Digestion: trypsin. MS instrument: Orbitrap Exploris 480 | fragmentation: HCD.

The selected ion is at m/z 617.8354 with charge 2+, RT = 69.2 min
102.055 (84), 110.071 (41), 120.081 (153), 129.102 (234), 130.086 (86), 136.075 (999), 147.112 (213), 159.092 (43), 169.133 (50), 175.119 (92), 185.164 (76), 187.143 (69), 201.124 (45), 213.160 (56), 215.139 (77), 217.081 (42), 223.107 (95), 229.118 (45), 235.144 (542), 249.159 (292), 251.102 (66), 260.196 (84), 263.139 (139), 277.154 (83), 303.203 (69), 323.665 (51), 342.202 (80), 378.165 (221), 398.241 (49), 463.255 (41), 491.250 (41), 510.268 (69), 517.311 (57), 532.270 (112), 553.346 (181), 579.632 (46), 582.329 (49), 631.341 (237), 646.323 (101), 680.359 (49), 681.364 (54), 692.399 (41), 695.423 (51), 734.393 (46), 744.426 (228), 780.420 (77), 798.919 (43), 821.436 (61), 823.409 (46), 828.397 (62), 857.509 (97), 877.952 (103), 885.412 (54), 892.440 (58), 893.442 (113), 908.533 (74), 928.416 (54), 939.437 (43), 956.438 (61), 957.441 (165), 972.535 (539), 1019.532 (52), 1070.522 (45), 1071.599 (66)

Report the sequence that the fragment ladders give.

The precursor ion (m/z 617.8354, charge 2+) has a neutral mass of 1233.656 Da.

Reading the y ions from the C-terminus, with water plus a proton (19.018) as the start:
y1 147.112: +128.094 = K
y(n) 303.203: +156.091 = a mass that would fit R, or G + V
y(n) 532.270: +229.067 = a mass that would fit D + N
y(n) 631.341: +99.071 = V
y(n) 744.426: +113.085 = L/I
y(n) 857.509: +113.083 = L/I
y(n) 972.535: +115.026 = D
y(n) 1071.599: +99.064 = V
Gap between the last y ion and the whole peptide (MH+): 163.06 = Y

b ladder (N-terminus first), start = proton (1.007):
b2 263.139: +262.132 = a mass that would fit V + Y
b3 378.165: +115.026 = D
b4 491.250: +113.085 = L/I

These steps get as far as YVDLLV[gap 229.067][gap 156.091]K, leaving the gaps open. L = Leu or Ile.

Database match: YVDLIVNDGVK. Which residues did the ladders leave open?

229.067 = ND (calculated 229.070)
156.091 = GV (calculated 156.090)
Calculated mass 1233.661 Da; observed 1233.656 Da.

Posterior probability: 0.99
Ions assigned: 129.102 [y1-H2O]; 130.086 [y1-NH3]; 136.075 [imm. Y]; 147.112 [y1]; 185.164 [IV-CO internal]; 201.124 [DL-CO internal]; 213.160 [IV internal]; 229.118 [DL internal]; 235.144 [a2]; 263.139 [b2]; 303.203 [y3]; 342.202 [DLI internal]; 378.165 [b3]; 463.255 [a4]; 491.250 [b4]; 532.270 [y5]; 631.341 [y6]; 744.426 [y7]; 857.509 [y8]; 972.535 [y9]; 1071.599 [y10]